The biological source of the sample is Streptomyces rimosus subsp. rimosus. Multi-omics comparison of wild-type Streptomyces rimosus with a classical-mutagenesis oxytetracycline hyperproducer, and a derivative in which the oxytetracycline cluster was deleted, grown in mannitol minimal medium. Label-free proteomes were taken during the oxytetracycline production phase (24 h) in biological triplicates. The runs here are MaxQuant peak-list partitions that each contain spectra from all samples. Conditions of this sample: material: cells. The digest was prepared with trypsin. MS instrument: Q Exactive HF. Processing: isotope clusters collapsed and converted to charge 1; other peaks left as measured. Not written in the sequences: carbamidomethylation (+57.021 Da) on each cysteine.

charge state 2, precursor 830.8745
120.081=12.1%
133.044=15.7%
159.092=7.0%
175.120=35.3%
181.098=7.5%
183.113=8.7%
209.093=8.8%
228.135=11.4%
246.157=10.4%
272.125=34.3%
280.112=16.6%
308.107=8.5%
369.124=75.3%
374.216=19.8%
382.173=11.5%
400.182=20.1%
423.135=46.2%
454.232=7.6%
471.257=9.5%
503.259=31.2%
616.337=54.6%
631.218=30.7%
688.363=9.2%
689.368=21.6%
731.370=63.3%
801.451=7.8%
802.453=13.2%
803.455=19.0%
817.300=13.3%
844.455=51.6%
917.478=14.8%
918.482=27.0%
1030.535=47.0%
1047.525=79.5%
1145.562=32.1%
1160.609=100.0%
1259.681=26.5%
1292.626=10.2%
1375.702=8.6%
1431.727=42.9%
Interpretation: (pyro)-QPCFDWLDIEQAR
Confidence: 99%
Modifications: cyclisation to pyroglutamate on the N-terminus; Elemental formula: C74H105N19O23S; Monoisotopic mass: 1659.7351 Da; Matched intensity: 56%; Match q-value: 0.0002; Protein match: Probable phosphoketolase (xfp, A0ABY3YVD1); Protein positions: 586-598; Species: Streptomyces rimosus; Stretches of unproven order: Q1-P2
Marked peaks: 120.081 imm(F); 133.044 imm(C(cam)); 159.092 imm(W); 175.120 y1; 181.098 a2; 209.093 b2; 246.157 y2; 280.112 internal-CF-CO; 308.107 internal-CF; 369.124 b3; 374.216 y3; 423.135 internal-CFD; 503.259 y4; 616.337 y5; 631.218 b5; 731.370 y6; 817.300 b6; 844.455 y7; 1030.535 y8; 1145.562 y9; 1292.626 y10